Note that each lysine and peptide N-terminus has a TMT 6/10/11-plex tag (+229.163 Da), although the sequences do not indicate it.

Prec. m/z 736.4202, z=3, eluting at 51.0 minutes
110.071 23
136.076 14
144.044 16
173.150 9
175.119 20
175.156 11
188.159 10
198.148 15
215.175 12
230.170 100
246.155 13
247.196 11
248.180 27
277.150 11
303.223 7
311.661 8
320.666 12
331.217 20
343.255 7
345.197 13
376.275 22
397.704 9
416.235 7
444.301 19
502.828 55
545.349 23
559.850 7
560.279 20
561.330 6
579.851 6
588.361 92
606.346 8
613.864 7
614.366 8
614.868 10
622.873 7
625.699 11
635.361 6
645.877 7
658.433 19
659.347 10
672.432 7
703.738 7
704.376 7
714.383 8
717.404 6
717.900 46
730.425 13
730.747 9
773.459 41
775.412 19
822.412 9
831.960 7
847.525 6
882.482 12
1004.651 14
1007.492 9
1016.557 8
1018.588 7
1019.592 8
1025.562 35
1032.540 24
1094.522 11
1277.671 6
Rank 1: TITIN(deam)GSN(deam)GNPSSKK 0.99
Formula: C86[13C]12H166N21[15N]3O32; Calculated mass: 2206.2414 Da; Precursor mass error: -1.2 ppm; Bonds covered: 10 of 14; Order not shown by the fragments: G6-S7, P11-K14
Peak identities: 230.170 -> tag ion, 303.223 -> a1, 331.217 -> b1, 376.275 -> y1, 444.301 -> b2, 502.828 -> y5++, 545.349 -> b3, 559.850 -> y6++, 579.851 -> y7-NH3++, 588.361 -> y7++, 645.877 -> y8++, 658.433 -> b4, 717.900 -> y10++, 730.747 -> parent-NH3+++, 773.459 -> b5, 775.412 -> y11++, 831.960 -> y12++, 882.482 -> y13++, 1004.651 -> y5, 1032.540 -> b8

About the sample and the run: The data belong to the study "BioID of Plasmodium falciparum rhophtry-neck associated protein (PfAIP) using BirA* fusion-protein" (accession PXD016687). Material from Plasmodium falciparum was analysed. Sample conditions: material: schizont-infected erythrocytes; genotype: PfAIP-2xFKBP-GFP with mCherry-FRB-BirA* ligase; extract: streptavidin enrichment of biotinylated proteins; method: TMT labelling, nanoLC-MS/MS Q Exactive Plus, positive DDA; mixed samples: rapalog-treated and untreated. Proteins were subjected to digestion with trypsin.